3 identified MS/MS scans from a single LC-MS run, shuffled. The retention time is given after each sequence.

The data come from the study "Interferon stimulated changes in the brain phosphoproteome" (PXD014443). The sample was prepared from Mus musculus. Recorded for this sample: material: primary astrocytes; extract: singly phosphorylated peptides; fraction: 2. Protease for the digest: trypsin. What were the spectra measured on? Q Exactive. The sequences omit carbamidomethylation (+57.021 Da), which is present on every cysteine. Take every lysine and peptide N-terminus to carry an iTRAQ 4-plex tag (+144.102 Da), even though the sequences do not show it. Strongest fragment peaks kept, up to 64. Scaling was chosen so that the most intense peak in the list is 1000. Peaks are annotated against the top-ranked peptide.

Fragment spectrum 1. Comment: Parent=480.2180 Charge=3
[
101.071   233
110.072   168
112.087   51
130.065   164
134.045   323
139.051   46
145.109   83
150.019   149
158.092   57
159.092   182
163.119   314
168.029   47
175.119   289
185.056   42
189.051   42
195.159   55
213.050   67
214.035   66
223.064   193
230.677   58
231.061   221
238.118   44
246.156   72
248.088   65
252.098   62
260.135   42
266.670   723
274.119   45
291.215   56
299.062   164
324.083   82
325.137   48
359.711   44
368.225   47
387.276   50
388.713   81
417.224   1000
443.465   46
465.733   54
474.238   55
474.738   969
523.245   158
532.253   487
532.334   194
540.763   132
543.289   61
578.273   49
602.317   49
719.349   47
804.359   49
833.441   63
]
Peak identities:
* 417.224 = b4++
* 474.738 = b5++
* 266.670 = b2++
* 532.253 = b6++
* 134.045 = y1
* 101.071 = imm. Q
* 231.061 = y2-NH3
* 532.334 = b2
* 159.092 = imm. W
* 523.245 = b6-H2O++
* 145.109 = intact tag
* 248.088 = y2
* 833.441 = b4
* 465.733 = b5-H2O++
* 359.711 = b3++
Leading candidate: KDWDDDQND (99%)
RT (min): 52.0

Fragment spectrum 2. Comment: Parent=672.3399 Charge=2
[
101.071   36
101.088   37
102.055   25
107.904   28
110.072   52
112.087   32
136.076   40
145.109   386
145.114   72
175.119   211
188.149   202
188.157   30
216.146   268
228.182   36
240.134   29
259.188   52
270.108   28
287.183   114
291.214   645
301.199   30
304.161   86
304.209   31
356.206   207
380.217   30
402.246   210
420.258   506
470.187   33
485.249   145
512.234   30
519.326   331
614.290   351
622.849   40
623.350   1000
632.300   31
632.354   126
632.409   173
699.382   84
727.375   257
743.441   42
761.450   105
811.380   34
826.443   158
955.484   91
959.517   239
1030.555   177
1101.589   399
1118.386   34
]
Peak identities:
* 623.350 = precursor-H3PO4++
* 291.214 = y1
* 420.258 = y2
* 145.109 = intact tag
* 614.290 = b5-H3PO4
* 519.326 = y3
* 216.146 = b1
* 727.375 = b6-H3PO4
* 959.517 = y7-H3PO4
* 402.246 = y2-H2O
* 356.206 = b3-H3PO4
* 188.149 = a1
* 1030.555 = y8-H3PO4
* 632.409 = y4
* 826.443 = b7-H3PO4
* 485.249 = b4-H3PO4
* 287.183 = b2
* 761.450 = y5
* 955.484 = b8-H3PO4
* 259.188 = a2
* 743.441 = y5-H2O
* 102.055 = imm. E
Leading candidate: AAS(ph)EELVEK (99%)
RT (min): 71.8

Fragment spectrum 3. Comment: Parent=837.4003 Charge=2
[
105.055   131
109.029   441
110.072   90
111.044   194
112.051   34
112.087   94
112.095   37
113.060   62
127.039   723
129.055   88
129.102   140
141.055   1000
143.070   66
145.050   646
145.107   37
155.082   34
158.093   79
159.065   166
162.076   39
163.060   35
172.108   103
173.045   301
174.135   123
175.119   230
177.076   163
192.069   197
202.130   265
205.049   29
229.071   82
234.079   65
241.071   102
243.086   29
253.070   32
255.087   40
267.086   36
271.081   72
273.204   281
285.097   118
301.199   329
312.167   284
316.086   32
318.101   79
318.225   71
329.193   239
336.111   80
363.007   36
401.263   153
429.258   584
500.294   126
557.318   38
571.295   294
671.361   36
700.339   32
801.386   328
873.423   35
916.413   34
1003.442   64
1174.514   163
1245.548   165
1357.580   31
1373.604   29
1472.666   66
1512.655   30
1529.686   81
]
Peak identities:
* 429.258 = b3
* 301.199 = b2
* 801.386 = y8
* 571.295 = y6
* 312.167 = y3-NH3
* 273.204 = a2
* 202.130 = b1
* 329.193 = y3
* 175.119 = y1
* 1245.548 = y13
* 1174.514 = y12
* 401.263 = a3
* 500.294 = b4
* 174.135 = a1
* 112.087 = imm. R-NH3
* 158.093 = y1-NH3
* 1472.666 = y15
* 1003.442 = y10
* 557.318 = b5
* 671.361 = b6
* 873.423 = b8
* 916.413 = y9
* 155.082 = int PG
* 700.339 = y7
* 1373.604 = y14
Leading candidate: GVQAGNSDTEGGQPGR (99%)
RT (min): 43.6